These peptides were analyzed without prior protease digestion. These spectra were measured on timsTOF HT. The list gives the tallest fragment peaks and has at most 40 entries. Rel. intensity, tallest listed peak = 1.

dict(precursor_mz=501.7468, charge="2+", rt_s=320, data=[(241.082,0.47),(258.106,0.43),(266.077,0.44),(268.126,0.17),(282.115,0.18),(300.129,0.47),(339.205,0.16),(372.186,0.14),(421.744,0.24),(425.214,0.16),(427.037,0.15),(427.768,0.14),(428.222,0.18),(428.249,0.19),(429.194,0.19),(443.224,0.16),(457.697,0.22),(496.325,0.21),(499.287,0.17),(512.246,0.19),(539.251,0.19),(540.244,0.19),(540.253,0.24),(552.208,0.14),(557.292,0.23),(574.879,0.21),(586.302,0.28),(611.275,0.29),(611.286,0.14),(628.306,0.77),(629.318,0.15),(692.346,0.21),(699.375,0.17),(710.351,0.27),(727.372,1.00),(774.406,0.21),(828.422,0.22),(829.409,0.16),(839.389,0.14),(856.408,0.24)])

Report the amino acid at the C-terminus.
The residue is glutamine (Q).

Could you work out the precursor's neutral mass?
1001.479 Da [(m/z − 1.00728) × 2].

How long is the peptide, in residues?
Number of residues: 9.

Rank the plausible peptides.
NNAKEAVEQ (confident, 99%)

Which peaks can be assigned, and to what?
258.11 = y2-H2O, 282.12 = b3-H2O, 300.13 = b3, 428.22 = b4, 428.25 = internal KEAV, 429.19 = y4-NH3, 443.22 = internal NAKE, 539.25 = b5-H2O, 540.24 = b5-NH3, 611.28 = b6-NH3, 628.31 = b6, 699.38 = a7, 710.35 = b7-NH3, 727.37 = b7, 774.41 = y7, 828.42 = a8, 839.39 = b8-NH3, 856.41 = b8

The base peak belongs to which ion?
Peak at m/z 727.372, assigned b7: the first 7 residues (NNAKEAV), charge 1+.